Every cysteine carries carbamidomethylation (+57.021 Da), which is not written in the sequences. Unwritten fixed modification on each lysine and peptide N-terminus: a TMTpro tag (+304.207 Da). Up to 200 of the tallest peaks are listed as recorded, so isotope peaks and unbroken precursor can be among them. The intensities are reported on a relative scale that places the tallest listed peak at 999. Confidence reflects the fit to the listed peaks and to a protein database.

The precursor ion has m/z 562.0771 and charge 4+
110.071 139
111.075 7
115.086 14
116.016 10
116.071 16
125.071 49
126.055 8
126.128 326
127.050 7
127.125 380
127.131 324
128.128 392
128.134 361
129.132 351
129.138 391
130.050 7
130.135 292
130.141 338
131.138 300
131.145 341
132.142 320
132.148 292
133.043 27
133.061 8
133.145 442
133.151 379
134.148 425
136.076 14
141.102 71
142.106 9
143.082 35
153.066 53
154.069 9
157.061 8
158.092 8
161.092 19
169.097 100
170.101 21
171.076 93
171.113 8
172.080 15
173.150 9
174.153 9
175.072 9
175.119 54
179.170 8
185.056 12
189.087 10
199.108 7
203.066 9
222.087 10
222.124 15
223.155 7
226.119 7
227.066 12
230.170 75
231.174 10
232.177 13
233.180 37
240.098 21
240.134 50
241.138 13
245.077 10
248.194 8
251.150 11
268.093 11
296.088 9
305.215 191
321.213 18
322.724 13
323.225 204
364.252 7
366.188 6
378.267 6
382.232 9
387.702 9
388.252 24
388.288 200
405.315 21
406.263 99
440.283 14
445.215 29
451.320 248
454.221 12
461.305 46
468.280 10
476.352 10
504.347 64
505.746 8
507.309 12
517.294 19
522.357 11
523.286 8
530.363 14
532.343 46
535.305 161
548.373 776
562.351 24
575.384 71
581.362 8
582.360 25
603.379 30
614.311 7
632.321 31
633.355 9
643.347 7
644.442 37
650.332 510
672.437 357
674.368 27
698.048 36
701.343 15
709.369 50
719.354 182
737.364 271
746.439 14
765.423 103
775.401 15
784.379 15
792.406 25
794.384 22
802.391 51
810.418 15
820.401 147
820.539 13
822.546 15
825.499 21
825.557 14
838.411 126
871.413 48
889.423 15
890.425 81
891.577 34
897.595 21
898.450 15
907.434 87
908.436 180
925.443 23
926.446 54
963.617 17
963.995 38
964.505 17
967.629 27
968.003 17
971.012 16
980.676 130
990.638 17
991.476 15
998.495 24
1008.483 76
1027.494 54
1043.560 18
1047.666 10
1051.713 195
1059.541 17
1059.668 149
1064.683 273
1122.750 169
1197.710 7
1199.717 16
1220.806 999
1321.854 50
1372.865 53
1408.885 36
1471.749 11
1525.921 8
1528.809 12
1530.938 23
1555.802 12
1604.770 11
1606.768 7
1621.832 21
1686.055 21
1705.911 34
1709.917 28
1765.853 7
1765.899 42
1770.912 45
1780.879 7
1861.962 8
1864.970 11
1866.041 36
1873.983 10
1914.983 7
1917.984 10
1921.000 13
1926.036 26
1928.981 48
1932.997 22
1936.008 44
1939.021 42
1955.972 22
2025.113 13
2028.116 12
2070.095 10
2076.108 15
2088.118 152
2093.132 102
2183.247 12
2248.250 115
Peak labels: 548.37: y2, 650.33: b3, 133.15: reporter ion, 134.15: reporter ion, 128.13: reporter ion, 129.14: reporter ion, 127.13: reporter ion, 133.15: reporter ion, 128.13: reporter ion, 672.44: int(PAAK), 129.13: reporter ion, 131.15: reporter ion, 130.14: reporter ion, 126.13: reporter ion, 127.13: reporter ion, 132.14: reporter ion, 131.14: reporter ion, 132.15: reporter ion, 130.14: reporter ion, 737.36: b4, 451.32: y1, 1051.71: y4, 305.22: tag ion, 719.35: b4-H2O, 1122.75: y5, 535.31: b2, 820.40: b5-H2O, 980.68: y3, 838.41: b5, 406.26: b1, 907.43: b6-H2O, 1008.48: b7-H2O, 575.38: int(AAK), 709.37: a4, 240.13: int(PAA), 632.32: b3-H2O, 925.44: b6, 517.29: b2-H2O, 810.42: a5, 530.36: y2-H2O, 241.14: int(PAA) M+1, 507.31: a2, 378.27: a1
What it could be:
1. TEN[Deamidated]STSTPAAKPK (very high)
Formula: C79[13C]21H168N18[15N]6O32 | Theoretical neutral mass: 2244.2783 Da | Bonds covered: 11 of 12 | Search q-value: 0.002 | From protein: Histone H1.0 (H1-0, P43278) | Position in protein: 2-14 | Protein's organism: Rattus norvegicus | Precursor neutral mass: 2244.279 Da | Order not fixed by the main ion series: T7-P8

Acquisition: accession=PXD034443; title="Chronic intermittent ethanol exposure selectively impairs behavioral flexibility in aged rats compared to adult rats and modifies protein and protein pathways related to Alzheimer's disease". The biological source of the sample is Rattus norvegicus. The digestion used trypsin. Source instrument: Q Exactive HF.